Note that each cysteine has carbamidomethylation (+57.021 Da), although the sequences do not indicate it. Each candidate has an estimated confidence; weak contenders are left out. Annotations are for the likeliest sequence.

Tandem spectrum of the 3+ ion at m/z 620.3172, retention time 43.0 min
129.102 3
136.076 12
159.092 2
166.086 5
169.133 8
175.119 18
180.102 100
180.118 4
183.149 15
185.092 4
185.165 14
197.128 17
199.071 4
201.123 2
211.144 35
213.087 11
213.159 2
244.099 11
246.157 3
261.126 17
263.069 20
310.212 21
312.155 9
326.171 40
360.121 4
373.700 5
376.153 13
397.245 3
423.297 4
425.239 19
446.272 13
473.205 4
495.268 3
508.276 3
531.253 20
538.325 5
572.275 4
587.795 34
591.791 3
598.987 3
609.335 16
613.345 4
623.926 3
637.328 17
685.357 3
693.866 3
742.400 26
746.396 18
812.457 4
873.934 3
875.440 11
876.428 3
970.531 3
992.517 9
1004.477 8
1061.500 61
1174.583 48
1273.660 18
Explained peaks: 175.119 -> y1 +R; 246.157 -> y2 +A; 446.272 -> y4 +TV; 609.335 -> y5 +Y; 746.396 -> y6 +H; 373.700 -> y6²⁺; 875.440 -> y7 +E; 1004.477 -> y8 +E; 1061.500 -> y9 +G; 531.253 -> y9²⁺; 1174.583 -> y10 +I; 587.795 -> y10²⁺; 1273.660 -> y11 +V; 637.328 -> y11²⁺; 693.866 -> y12²⁺ +L; 742.400 -> y13²⁺ +P; 495.268 -> y13³⁺; 261.126 -> b2 +IM[+15.9949]; 376.153 -> b3 +D; 473.205 -> b4 +P; 685.357 -> b6 +LV; 197.128 -> b2-CH4SO; 312.155 -> b3-CH4SO; 598.987 -> precursor-CH4SO³⁺; 183.149 -> PL-CO internal; 185.092 -> DP-CO internal; 185.165 -> LV-CO internal; 201.123 -> TV internal; 211.144 -> PL internal; 213.087 -> DP internal; 213.159 -> LV internal; 263.069 -> M[+15.9949]D internal; 310.212 -> PLV internal; 326.171 -> DPL internal; 360.121 -> M[+15.9949]DP internal; 423.297 -> PLVI internal; 425.239 -> DPLV internal; 136.076 -> imm(Y)
Candidates, best first:
1. IM[+15.9949]DPLVIGEEHYTVAR	0.99
Modified residues: oxidation on M2
Molecular formula: C82H131N21O26S
Precursor error: +0.2 ppm
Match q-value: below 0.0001
Organism: Caulobacter vibrioides
Residues the ladder does not order: I1-M2, T13-V14

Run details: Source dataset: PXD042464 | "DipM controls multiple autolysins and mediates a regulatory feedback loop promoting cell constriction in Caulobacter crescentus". The origin of the sample is Caulobacter vibrioides. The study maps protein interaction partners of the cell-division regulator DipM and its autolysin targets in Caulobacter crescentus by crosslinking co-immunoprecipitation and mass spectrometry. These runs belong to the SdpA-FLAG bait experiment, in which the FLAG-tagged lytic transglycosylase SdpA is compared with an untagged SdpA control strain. Recorded for this sample: strain: NA1000 derivative; material: cells; extract: anti-FLAG co-immunoprecipitation after formaldehyde crosslinking. Protease used: trypsin. Measured on Q Exactive Plus (HCD).